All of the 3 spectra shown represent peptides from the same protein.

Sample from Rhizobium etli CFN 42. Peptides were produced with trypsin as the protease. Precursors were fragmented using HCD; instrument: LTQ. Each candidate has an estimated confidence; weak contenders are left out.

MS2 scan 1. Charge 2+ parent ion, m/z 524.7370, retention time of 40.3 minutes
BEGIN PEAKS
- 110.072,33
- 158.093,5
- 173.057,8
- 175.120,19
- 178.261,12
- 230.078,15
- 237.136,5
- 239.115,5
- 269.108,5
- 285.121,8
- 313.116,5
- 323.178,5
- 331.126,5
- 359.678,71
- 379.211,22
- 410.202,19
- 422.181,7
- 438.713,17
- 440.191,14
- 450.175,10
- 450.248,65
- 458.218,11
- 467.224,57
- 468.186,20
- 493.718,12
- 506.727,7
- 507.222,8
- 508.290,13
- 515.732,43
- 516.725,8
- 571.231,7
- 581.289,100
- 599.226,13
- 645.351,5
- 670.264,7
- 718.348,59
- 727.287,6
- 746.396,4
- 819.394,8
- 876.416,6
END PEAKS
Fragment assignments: {"y1": 175.120, "y3": 379.211, "y4": 450.248, "y5": 581.289, "y6": 718.348, "y6 2+": 359.678, "y7": 819.394, "y7 2+": 410.202, "y8": 876.416, "y8 2+": 438.713, "y9 2+": 467.224, "b2": 173.057, "b3": 230.078, "b4": 331.126, "b5": 468.186, "b6": 599.226, "b7": 670.264, "b8": 727.287, "y1-NH3": 158.093, "y9-H2O 2+": 458.218, "b4-H2O": 313.116, "b5-H2O": 450.175, "a5": 440.191, "a6": 571.231, "precursor-H2O 2+": 515.732, "int(TH)": 239.115, "int(HM)": 269.108, "Imm-H": 110.072}
Top candidate: DGGTHMAGFR, almost certain, 99%

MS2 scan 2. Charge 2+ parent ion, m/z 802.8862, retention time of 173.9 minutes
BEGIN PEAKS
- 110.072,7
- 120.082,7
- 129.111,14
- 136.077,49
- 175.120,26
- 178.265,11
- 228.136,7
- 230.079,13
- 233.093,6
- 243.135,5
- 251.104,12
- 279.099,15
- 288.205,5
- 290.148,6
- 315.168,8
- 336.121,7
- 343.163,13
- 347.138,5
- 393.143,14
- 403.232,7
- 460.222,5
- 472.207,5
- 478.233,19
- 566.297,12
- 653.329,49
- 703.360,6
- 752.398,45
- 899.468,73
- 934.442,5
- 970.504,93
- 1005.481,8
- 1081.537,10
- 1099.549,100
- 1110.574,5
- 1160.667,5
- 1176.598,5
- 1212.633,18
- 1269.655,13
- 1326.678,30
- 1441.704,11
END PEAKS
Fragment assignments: {"y1": 175.120, "y2": 290.148, "y3": 403.232, "y4": 566.297, "y5": 653.329, "y6": 752.398, "y7": 899.468, "y8": 970.504, "y9": 1099.549, "y10": 1212.633, "y11": 1269.655, "y12": 1326.678, "y13": 1441.704, "b2": 279.099, "b3": 336.121, "b4": 393.143, "y9-H2O": 1081.537, "b9-H2O": 934.442, "a2": 251.104, "int(GGL)": 228.136, "int(DGG)": 230.079, "int(LE)": 243.135, "int(DGGL)": 343.163, "Imm-F": 120.082, "Imm-Y": 136.077}
Top candidate: YDGGLEAFVSYLDR, almost certain, 99%

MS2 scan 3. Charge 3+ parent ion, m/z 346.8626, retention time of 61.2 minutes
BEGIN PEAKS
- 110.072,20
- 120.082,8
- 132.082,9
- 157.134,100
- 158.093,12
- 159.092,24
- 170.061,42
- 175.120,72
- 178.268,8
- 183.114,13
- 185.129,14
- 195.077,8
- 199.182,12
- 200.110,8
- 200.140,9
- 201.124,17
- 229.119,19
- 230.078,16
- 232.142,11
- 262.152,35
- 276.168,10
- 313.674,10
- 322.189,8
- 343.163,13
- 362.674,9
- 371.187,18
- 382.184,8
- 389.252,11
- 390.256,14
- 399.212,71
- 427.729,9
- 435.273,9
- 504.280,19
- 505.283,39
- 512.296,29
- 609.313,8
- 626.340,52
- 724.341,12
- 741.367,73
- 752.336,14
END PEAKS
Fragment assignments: {"y1": 175.120, "y2": 262.152, "y3": 399.212, "y3 2+": 200.110, "y4": 512.296, "y5": 626.340, "y5 2+": 313.674, "y6": 741.367, "y6 2+": 371.187, "y7 2+": 427.729, "b2": 185.129, "y1-NH3": 158.093, "y3-NH3": 382.184, "y5-NH3": 609.313, "y6-NH3": 724.341, "y6-NH3 2+": 362.674, "a2": 157.134, "int(LD-CO)": 201.124, "int(LD)": 229.119, "int(DN)": 230.078, "int(LDN)": 343.163, "Imm-H": 110.072}
Top candidate: ALLDNLHSR, almost certain, 99%

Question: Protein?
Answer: DNA gyrase subunit B (gyrB, Q2KE90).

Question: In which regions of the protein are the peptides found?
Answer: YDGGLEAFVSYLDR (230-243), DGGTHMAGFR (289-298), ALLDNLHSR (603-611).

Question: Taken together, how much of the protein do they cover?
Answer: Coverage by residue: 33 of 811 (4%).